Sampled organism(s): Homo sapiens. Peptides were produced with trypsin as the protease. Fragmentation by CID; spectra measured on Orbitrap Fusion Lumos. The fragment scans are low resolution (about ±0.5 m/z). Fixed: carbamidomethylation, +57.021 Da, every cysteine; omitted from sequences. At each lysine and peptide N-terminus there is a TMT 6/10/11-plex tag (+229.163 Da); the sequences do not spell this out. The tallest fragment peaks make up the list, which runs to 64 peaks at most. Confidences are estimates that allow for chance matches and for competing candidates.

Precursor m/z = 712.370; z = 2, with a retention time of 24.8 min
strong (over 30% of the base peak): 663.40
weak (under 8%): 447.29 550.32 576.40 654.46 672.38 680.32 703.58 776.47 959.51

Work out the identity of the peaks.
447.29	y2
576.40	y3
776.47	y5
550.32	b3-H3PO4
703.58	prec-H2O++

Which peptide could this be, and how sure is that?
HNS[Phospho]ISEAK [0.95]

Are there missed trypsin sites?
Count: 0.